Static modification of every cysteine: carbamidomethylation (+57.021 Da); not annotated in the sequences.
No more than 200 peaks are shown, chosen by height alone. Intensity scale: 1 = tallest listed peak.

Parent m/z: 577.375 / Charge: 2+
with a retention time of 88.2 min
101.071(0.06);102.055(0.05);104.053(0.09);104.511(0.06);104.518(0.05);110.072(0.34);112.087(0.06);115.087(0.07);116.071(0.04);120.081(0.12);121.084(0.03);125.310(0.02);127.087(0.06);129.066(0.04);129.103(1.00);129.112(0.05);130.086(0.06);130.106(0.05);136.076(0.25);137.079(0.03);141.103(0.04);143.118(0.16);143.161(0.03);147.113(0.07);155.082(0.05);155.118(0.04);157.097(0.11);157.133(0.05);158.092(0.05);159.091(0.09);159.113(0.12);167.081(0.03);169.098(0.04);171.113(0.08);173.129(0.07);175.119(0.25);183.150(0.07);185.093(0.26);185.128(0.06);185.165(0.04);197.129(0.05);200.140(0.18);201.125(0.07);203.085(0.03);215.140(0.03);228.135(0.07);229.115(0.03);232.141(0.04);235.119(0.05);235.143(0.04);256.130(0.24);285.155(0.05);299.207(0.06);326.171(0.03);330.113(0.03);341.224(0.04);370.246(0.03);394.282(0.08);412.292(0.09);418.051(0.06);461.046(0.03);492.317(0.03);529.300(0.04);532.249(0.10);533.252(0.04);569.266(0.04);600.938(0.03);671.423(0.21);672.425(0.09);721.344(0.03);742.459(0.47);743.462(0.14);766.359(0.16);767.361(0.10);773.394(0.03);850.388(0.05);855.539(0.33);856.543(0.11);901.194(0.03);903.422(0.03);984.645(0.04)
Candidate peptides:
1) VAKLAGGVAVIR - 90%
Modified residues: none | Molecular formula: C52H96N16O13 | Calculated mass: 1152.7343 Da | Bond coverage: 5 of 11 | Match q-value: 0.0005 | Species: Bordetella bronchiseptica | Precursor neutral mass: 1152.735 Da | Residues the ladder does not order: V1-A2, G6-I11
Labelled peaks: 112.087 is immonium R-NH3; 129.112 is immonium R; 143.118 is a(2); 158.092 is y(1)-NH3; 171.113 is b(2); 175.119 is y(1); 228.135 is internal-GVA; 285.155 is internal-AGGV; 299.207 is b(3); 370.246 is y(3)-NH3; 394.282 is b(4)-H2O; 412.292 is b(4); 492.317 is y(10)++; 671.423 is y(7); 672.425 is y(7) M+1; 742.459 is y(8); 743.462 is y(8) M+1; 855.539 is y(9); 856.543 is y(9) M+1

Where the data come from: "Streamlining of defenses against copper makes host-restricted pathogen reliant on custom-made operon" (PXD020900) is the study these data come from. Derived from Bordetella bronchiseptica. Sample conditions: material: cells; medium: Stainer-Scholte medium. Enzyme used for proteolysis: trypsin. The measurements were made on Q Exactive.